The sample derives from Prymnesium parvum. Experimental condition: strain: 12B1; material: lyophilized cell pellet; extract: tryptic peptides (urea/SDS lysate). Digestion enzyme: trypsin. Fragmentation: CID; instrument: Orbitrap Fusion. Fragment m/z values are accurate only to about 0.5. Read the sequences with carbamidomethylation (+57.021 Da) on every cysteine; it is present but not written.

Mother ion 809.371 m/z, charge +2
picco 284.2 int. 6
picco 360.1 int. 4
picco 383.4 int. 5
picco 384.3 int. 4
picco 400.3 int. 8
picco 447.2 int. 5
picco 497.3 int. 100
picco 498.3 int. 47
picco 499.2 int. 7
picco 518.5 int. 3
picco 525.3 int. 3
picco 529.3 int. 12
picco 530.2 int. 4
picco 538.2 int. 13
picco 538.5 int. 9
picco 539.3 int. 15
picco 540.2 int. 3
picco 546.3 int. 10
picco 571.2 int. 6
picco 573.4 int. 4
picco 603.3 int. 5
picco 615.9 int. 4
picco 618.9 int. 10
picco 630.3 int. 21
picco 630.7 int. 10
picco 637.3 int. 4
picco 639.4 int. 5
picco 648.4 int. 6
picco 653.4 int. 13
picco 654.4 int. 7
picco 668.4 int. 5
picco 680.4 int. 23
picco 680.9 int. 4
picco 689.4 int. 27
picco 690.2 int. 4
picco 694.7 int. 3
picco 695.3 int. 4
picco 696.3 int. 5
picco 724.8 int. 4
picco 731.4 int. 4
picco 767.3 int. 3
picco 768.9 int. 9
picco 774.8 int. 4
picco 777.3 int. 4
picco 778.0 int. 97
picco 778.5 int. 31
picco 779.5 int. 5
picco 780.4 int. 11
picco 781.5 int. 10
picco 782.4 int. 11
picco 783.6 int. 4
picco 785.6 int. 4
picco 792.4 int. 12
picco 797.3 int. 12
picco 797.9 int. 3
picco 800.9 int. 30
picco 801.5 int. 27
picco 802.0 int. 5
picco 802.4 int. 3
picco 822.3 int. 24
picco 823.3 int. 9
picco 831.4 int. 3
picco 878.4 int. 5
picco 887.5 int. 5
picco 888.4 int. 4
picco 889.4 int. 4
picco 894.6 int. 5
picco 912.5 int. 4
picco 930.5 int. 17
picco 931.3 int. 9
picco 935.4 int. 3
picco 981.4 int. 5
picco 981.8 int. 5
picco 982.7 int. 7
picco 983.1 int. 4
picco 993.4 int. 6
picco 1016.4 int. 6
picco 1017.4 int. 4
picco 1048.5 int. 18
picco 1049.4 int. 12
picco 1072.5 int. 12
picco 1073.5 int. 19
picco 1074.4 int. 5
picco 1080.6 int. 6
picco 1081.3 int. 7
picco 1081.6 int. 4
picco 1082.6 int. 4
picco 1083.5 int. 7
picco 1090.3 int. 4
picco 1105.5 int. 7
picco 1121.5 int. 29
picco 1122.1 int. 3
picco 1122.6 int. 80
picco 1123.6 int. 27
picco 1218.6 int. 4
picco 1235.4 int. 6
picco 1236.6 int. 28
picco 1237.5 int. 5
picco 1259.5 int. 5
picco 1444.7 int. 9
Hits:
1) SGDEM(ox)TSLKDYISR	good, 90%
PTMs: oxidation on M5
Calculated mass: 1616.7352 Da
Explained intensity: 5%
Bond coverage: 5 of 13
Neutral mass: 1616.727 Da
Peak labels: 538.2 -> y4+, 653.4 -> y5+, 894.6 -> y7+, 981.4 -> y8+, 1082.6 -> y9+, 637.3 -> b6+, 1080.6 -> b10+, 696.3 -> a7+, 654.4 -> y5+ isotope